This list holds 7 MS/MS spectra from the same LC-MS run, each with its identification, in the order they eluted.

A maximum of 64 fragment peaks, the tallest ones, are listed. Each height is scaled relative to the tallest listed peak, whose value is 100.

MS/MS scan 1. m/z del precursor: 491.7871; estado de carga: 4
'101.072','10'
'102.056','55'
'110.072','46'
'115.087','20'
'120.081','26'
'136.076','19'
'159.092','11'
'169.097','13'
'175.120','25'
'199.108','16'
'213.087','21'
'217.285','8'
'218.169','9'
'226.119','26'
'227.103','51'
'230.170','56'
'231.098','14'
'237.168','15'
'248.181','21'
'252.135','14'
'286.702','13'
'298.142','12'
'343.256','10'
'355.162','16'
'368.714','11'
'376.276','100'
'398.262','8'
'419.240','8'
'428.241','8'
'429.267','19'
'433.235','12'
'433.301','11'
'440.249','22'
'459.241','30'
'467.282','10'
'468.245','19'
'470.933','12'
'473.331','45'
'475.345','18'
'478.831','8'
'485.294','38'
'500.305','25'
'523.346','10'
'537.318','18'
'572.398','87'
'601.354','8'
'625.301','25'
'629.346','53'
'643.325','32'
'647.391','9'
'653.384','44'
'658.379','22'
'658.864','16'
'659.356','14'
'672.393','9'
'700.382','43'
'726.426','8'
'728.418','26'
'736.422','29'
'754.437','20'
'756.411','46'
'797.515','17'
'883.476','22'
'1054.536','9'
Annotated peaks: 101.072 imm(Q) | 102.056 imm(E) | 230.170 intact tag | 286.702 y3(2+) | 298.142 int(EAP) | 355.162 int(PAEG) | 376.276 y1 | 429.267 b2 | 468.245 int(PAEGL) | 475.345 y2 | 500.305 b3 | 572.398 y3 | 601.354 a4 | 629.346 b4 | 672.393 a5 | 700.382 b5 | 797.515 y5 | 1054.536 b9
Possible sequences: {"[TMT6plex]-AQAEAPAEGLPQPVK[TMT6plex]": "99%"}
Modified residues: a TMT 6/10/11-plex tag on the N-terminus and a TMT 6/10/11-plex tag on K15; Explained intensity: 38%; Observed mass: 1963.119 Da

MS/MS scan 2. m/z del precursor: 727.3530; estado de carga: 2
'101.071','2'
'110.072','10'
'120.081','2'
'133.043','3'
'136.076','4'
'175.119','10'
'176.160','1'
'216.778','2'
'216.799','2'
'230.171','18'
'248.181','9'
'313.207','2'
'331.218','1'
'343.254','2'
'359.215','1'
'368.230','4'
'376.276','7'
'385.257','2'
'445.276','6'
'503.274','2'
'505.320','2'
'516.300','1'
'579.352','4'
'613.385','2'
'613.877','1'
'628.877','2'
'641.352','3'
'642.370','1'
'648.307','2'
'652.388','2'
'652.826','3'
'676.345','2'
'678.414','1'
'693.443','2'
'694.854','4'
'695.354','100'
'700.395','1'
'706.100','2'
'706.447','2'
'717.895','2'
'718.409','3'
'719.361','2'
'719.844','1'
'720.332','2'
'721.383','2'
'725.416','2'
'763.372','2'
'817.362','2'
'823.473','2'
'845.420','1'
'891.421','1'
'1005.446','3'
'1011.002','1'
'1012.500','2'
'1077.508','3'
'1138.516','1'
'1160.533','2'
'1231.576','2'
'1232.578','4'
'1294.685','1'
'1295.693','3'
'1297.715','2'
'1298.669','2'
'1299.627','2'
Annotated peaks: 101.071 imm(Q) | 133.043 imm(C(cam)) | 175.119 y1 | 230.171 intact tag | 368.230 y3-NH3 | 385.257 y3 | 695.354 prec-CH4SO(2+) | 845.420 b5-CH4SO | 891.421 y7 | 1005.446 b6-CH4SO | 1077.508 y8
Possible sequences: {"[TMT6plex]-M[Oxidation]WQSMC[Carbamidomethyl]PLR": "90%"}
Modified residues: a TMT 6/10/11-plex tag on the N-terminus, oxidation on M1 and carbamidomethylation on C6; Explained intensity: 53%; Observed mass: 1452.691 Da

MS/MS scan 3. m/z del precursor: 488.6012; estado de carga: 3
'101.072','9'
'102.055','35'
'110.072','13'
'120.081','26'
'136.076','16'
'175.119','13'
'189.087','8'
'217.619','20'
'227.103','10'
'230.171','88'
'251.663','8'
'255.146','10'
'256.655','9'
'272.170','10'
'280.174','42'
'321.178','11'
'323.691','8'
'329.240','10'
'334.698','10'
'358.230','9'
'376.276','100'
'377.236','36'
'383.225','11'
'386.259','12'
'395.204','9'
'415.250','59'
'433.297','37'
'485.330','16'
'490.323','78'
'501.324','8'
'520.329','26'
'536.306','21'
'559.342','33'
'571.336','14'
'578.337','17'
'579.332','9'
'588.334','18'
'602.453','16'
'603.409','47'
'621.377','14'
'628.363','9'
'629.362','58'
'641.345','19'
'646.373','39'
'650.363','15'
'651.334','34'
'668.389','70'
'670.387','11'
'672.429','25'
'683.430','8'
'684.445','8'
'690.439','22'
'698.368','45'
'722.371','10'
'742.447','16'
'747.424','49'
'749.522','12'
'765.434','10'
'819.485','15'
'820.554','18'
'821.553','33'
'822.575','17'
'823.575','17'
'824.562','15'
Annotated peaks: 102.055 imm(E) | 136.076 imm(Y) | 175.119 y1 | 230.171 intact tag | 395.204 y3 | 579.332 y5 | 588.334 b3 | 650.363 y6
Possible sequences: {"[TMT6plex]-WTAPEAALYGR": "90%"}
Modified residues: a TMT 6/10/11-plex tag on the N-terminus; Explained intensity: 13%; Observed mass: 1462.782 Da

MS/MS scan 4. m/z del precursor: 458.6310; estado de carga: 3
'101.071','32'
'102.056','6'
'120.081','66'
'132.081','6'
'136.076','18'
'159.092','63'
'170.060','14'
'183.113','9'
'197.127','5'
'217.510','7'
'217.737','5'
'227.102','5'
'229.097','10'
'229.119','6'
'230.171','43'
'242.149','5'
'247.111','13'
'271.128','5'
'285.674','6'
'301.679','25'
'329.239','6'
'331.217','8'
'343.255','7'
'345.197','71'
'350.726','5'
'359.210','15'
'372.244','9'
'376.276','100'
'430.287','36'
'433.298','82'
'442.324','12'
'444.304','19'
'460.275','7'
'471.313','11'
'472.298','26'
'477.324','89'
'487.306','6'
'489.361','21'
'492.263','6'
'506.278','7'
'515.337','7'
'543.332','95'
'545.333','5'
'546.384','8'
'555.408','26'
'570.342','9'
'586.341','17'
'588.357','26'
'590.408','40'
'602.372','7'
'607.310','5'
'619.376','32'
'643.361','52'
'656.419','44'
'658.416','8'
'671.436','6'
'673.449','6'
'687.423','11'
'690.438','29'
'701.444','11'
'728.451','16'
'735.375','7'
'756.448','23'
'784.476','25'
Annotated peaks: 101.071 imm(Q) | 102.056 imm(E) | 230.171 intact tag | 331.217 a1 | 350.726 y4-H2O(2+) | 359.210 b1 | 376.276 y1 | 444.304 a2 | 472.298 b2 | 477.324 y2 | 515.337 a3 | 543.332 b3 | 590.408 y3 | 656.419 b4 | 701.444 y4-NH3 | 784.476 b5
Possible sequences: {"[TMT6plex]-ELALQITK[TMT6plex]": "99%"}
Modified residues: a TMT 6/10/11-plex tag on the N-terminus and a TMT 6/10/11-plex tag on K8; Explained intensity: 40%; From protein: Probable ATP-dependent RNA helicase DDX46 (Ddx46, Q62780); Observed mass: 1372.871 Da

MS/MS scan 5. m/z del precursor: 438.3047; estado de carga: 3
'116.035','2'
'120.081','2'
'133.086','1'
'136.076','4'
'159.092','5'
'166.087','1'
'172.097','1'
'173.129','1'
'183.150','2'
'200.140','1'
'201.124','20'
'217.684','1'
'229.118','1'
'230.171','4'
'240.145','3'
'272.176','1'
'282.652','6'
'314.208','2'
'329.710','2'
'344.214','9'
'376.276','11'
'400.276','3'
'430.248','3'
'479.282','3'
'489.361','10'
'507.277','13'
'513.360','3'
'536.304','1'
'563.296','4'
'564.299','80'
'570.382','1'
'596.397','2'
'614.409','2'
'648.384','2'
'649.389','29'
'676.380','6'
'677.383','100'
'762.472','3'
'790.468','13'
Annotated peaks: 230.171 intact tag | 376.276 y1 | 400.276 b2 | 489.361 y2 | 513.360 b3 | 596.397 b4-H2O | 614.409 b4
Possible sequences: {"[TMT6plex]-GLITPIIK[TMT6plex]": "90%"}
Modified residues: a TMT 6/10/11-plex tag on the N-terminus and a TMT 6/10/11-plex tag on K8; Explained intensity: 9%; Observed mass: 1311.892 Da

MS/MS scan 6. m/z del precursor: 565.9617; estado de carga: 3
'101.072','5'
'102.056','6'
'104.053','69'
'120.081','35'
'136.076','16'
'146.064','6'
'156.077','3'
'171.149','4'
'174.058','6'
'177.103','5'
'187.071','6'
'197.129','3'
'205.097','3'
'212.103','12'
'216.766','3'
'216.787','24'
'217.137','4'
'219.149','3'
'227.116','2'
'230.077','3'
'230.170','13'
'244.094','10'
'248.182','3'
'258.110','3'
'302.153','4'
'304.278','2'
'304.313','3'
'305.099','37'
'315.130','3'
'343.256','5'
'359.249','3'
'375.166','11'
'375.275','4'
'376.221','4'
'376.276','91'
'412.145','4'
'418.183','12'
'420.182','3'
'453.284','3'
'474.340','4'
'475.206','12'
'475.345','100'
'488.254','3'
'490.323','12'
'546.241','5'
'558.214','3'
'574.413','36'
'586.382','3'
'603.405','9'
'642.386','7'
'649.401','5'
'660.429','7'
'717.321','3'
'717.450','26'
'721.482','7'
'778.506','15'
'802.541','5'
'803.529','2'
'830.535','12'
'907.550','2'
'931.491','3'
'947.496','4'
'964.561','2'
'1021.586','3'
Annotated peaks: 102.056 imm(E) | 104.053 imm(M) | 120.081 imm(F) | 146.064 a1 | 174.058 b1 | 177.103 int(GF-CO) | 187.071 int(EG) | 205.097 int(GF) | 230.170 intact tag | 244.094 int(EGG) | 258.110 int(GAE) | 302.153 int(MLG) | 305.099 b2 | 315.130 int(GAEG) | 359.249 y1-NH3 | 376.276 y1 | 418.183 b3 | 475.206 b4 | 475.345 y2 | 546.241 b5 | 574.413 y3 | 721.482 y4 | 778.506 y5 | 907.550 y6 | 964.561 y7 | 1021.586 y8
Possible sequences: {"[Acetyl]-MMLGAEGGEGFVVK[TMT6plex]": "99%"}
Modified residues: acetylation on the N-terminus and a TMT 6/10/11-plex tag on K14; Explained intensity: 68%; Observed mass: 1694.863 Da

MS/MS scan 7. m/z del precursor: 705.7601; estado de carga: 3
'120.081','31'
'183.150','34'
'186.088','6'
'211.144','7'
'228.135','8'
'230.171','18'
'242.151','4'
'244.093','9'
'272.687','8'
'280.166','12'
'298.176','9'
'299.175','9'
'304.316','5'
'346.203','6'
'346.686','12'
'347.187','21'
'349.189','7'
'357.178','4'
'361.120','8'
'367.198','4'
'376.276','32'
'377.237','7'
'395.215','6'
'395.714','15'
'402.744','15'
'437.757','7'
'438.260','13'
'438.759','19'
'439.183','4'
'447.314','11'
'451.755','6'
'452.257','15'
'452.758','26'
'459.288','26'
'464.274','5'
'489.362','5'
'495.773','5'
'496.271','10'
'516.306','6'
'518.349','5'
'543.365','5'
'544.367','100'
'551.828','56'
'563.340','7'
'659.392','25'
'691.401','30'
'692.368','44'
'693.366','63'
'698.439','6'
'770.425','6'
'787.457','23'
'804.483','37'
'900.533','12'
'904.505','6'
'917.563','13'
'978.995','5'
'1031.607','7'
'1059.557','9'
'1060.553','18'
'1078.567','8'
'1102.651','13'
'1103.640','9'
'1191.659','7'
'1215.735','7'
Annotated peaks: 230.171 intact tag | 272.687 y3(2+) | 299.175 int(AVQ) | 357.178 int(IQD) | 376.276 y1 | 447.314 y2 | 464.274 b2 | 544.367 y3 | 563.340 b3 | 659.392 y4 | 691.401 b4 | 770.425 y5-NH3 | 787.457 y5 | 804.483 b5 | 900.533 y6 | 917.563 b6 | 1031.607 b7 | 1102.651 b8 | 1215.735 b9
Possible sequences: {"[TMT6plex]-YAVQLINALIQDPAK[TMT6plex]": "99%"}
Modified residues: a TMT 6/10/11-plex tag on the N-terminus and a TMT 6/10/11-plex tag on K15; Explained intensity: 38%; Observed mass: 2114.258 Da

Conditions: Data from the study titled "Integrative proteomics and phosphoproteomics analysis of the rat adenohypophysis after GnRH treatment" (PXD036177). Source species: Rattus norvegicus. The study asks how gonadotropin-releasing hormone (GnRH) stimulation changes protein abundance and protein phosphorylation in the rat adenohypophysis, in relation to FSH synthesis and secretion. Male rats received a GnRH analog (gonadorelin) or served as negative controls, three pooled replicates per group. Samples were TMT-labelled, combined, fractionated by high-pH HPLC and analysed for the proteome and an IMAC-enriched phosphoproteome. Adenohypophysis lysed in 8 M urea, reduced, alkylated, trypsin digested, TMT labelled, high-pH reverse-phase fractionated, IMAC phosphopeptide enrichment; EASY-nLC 1200 nanoLC coupled to Q Exactive HF-X, DDA, MaxQuant. Conditions of this sample: material: adenohypophysis; multiplexed conditions: negative control and GnRH (gonadorelin) treated. Protein digestion was performed with trypsin. These are HCD spectra.